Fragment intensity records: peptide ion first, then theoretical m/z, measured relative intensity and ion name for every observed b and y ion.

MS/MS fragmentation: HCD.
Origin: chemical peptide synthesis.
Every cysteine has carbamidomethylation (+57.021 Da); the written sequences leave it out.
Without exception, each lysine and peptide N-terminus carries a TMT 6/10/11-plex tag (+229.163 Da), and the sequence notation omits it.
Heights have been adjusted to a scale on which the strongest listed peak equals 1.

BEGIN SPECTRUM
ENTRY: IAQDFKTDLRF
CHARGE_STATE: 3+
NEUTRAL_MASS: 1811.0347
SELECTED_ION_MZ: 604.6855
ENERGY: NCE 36
        mz  Abundance      label
--------------------------------
   166.086      0.020         y1
   322.187      0.020         y2
   343.254      0.100         b1
   414.291      0.060         b2
   435.271      0.640         y3
   504.806      0.070       y6^2
   542.350      0.040         b3
   550.298      0.010         y4
   578.340      0.160       y7^2
   581.355      0.080       b6^2
   631.879      0.030       b7^2
   635.853      0.020       y8^2
   651.346      0.020         y5
   657.377      0.240         b4
   689.393      1.000       b8^2
   735.401      0.090      y10^2
   745.935      0.050       b9^2
   804.445      0.020         b5
  1469.795      0.010        y10
END SPECTRUM

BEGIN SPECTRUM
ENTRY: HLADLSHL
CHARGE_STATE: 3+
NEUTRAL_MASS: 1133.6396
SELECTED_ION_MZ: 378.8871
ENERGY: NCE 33
        mz  Abundance      label
--------------------------------
   132.102      0.040         y1
   184.118      0.130       b1^2
   240.660      0.080       b2^2
   269.161      0.250         y2
   276.179      0.050       b3^2
   333.692      0.250       b4^2
   356.193      0.120         y3
   367.229      1.000         b1
   390.234      0.020       b5^2
   433.750      0.020       b6^2
   469.277      0.040         y4
   480.313      0.120         b2
   551.350      0.040         b3
   584.304      0.070         y5
   655.341      0.070         y6
   666.377      0.180         b4
   779.461      0.040         b5
   866.493      0.020         b6
END SPECTRUM

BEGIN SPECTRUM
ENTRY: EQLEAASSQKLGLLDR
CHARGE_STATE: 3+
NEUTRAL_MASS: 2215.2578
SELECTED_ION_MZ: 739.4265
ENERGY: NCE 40
        mz  Abundance      label
--------------------------------
   175.119      1.000         y1
   290.146      0.060         y2
   359.213      0.440         b1
   403.230      0.060         y3
   487.271      0.490         b2
   516.314      0.050         y4
   522.342      0.030       y7^2
   573.336      0.240         y5
   586.372      0.030       y8^2
   600.355      0.280         b3
   629.888      0.060       y9^2
   673.404      0.090      y10^2
   686.420      0.170         y6
   708.922      0.070      y11^2
   729.398      0.520         b4
   744.441      0.190      y12^2
   765.930      0.220      b10^2
   800.435      0.360         b5
   808.962      0.120      y13^2
   822.472      0.090      b11^2
   850.983      0.220      b12^2
   865.504      0.100      y14^2
   871.472      0.220         b6
   907.525      0.090      b13^2
   929.533      0.110      y15^2
   958.504      0.100         b7
   964.067      0.030      b14^2
  1021.580      0.290      b15^2
  1043.677      0.050         y7
  1045.536      0.050         b8
  1173.595      0.070         b9
  1258.768      0.070         y9
  1345.800      0.130        y10
  1416.837      0.080        y11
  1487.874      0.100        y12
  1616.917      0.070        y13
  1700.958      0.030        b12
  1730.001      0.020        y14
END SPECTRUM

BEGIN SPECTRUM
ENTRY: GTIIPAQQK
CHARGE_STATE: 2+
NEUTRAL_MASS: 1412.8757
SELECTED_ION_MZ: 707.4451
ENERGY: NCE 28
        mz  Abundance      label
--------------------------------
   287.192      0.050         b1
   376.276      0.160         y1
   388.239      0.140         b2
   400.745      0.040       y5^2
   457.287      0.030       y6^2
   501.323      0.400         b3
   504.334      0.100         y2
   614.407      1.000         b4
   632.393      0.060         y3
   703.430      0.030         y4
   782.497      0.050         b6
   800.483      0.970         y5
   910.556      0.040         b7
   913.567      0.130         y6
  1026.651      0.050         y7
  1038.615      0.040         b8
  1127.699      0.020         y8
END SPECTRUM

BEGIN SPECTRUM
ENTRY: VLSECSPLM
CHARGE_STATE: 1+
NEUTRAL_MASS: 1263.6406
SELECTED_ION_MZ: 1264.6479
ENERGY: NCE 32
        mz  Abundance      label
--------------------------------
   263.142      0.060         y2
   329.239      1.000         b1
   360.195      0.250         y3
   442.323      0.600         b2
   447.227      0.080         y4
   529.355      0.440         b3
   658.397      0.690         b4
   818.428      0.890         b5
   905.460      0.760         b6
  1115.597      0.130         b8
END SPECTRUM

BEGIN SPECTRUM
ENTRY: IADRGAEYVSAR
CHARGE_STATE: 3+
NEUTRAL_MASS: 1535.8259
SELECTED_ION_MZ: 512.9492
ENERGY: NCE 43
        mz  Abundance      label
--------------------------------
   175.119      1.000         y1
   246.156      0.120         y2
   333.188      0.330         y3
   343.213      0.140       b4^2
   343.254      0.260         b1
   371.724      0.030       b5^2
   407.243      0.070       b6^2
   414.291      0.170         b2
   432.257      0.230         y4
   471.764      0.600       b7^2
   504.765      0.280       y9^2
   529.318      0.290         b3
   553.296      0.270       b8^2
   562.278      0.020      y10^2
   595.320      0.260         y5
   597.797      0.080      y11^2
   602.830      0.080       b9^2
   646.346      0.070      b10^2
   681.864      0.060      b11^2
   724.362      0.100         y6
   795.400      0.050         y7
   852.421      0.160         y8
   942.521      0.020         b7
  1105.584      0.020         b8
END SPECTRUM

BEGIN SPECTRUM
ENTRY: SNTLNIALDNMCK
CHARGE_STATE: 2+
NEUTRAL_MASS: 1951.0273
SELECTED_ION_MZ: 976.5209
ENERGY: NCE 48
        mz  Abundance      label
--------------------------------
   317.202      0.660         b1
   376.276      0.380         y1
   431.245      0.830         b2
   532.293      1.000         b3
   536.306      0.320         y2
   645.377      0.470         b4
   667.347      0.100         y3
   759.420      0.850         b5
   761.402      0.010      y11^2
   781.390      0.130         y4
   872.504      0.120         b6
   896.417      0.030         y5
   943.541      0.060         b7
  1009.501      0.030         y6
  1056.625      0.010         b8
  1080.538      0.030         y7
  1171.652      0.020         b9
END SPECTRUM